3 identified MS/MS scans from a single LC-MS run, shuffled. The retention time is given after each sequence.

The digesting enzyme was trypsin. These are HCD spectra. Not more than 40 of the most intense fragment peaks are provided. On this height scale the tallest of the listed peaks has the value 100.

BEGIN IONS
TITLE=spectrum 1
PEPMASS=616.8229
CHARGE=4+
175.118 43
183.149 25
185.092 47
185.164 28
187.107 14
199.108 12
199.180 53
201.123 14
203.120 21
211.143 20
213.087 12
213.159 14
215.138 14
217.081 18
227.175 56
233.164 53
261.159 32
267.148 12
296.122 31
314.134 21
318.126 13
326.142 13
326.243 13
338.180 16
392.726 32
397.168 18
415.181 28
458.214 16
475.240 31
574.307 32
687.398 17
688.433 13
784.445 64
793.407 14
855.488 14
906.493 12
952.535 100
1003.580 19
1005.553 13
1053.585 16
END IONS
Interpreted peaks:
y8 952.535
y6 784.445
a2 233.164
int PS 185.092
y1 175.118
b2 261.159
y6^2 392.726
y4 574.307
y3 475.240
int PSE-H2O 296.122
int LV-CO 185.164
int PSET 415.181
int LP-CO 183.149
int PSE 314.134
int LP 211.143
int SE 217.081
y5 687.398
y9 1053.585
y2 338.180
y3-NH3 458.214
y7 855.488
int LV 213.159
int SET 318.126
int TP 199.108
Sequence: IFFANQTYLPSETPAPLVHYR
How sure: 0.99
Recorded at 59.9 min

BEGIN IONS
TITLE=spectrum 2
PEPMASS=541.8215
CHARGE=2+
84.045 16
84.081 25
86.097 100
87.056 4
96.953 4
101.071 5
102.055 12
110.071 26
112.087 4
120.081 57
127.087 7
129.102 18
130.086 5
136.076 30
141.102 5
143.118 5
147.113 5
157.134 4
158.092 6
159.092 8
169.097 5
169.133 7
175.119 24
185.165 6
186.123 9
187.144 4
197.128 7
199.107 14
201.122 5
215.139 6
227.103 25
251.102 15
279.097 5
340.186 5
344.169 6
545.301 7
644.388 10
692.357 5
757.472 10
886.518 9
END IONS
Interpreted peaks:
immonium L/I 86.097
y1 175.119
immonium E-H2O 84.045
immonium E 102.055
y5 644.388
y6 757.472
y7 886.518
immonium W 159.092
a2 169.133
b2 197.128
y1-NH3 158.092
y2-NH3 344.169
int PEI 340.186
immonium R-NH3 112.087
Sequence: VPEIVAIWR
How sure: 0.99
Recorded at 54.2 min

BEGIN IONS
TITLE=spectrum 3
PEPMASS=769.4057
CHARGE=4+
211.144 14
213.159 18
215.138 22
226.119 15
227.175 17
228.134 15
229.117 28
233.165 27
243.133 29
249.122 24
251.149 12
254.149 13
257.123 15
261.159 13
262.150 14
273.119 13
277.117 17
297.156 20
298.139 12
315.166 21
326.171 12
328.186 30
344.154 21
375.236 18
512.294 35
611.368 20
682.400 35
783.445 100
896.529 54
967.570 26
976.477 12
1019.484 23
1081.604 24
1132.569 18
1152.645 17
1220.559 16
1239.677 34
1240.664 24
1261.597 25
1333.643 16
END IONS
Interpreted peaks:
y7 783.445
y8 896.529
y4 512.294
y6 682.400
y12 1239.677
int LE 243.133
int ID 229.117
int FL-CO 233.165
y9 967.570
int EF-CO 249.122
y10 1081.604
int IT 215.138
int SANA 344.154
b3 315.166
b3-H2O 297.156
y5 611.368
y3 375.236
y11 1152.645
int EF 277.117
int LL 227.175
b12 1333.643
b11 1220.559
y6^3 228.134
int ANA 257.123
y2 262.150
int FL 261.159
int SAN 273.119
b3-NH3 298.139
int HL 251.149
Sequence: NSIDAVSDRDFLLEFLSANAITAVHLSR
How sure: 0.99
Recorded at 71.7 min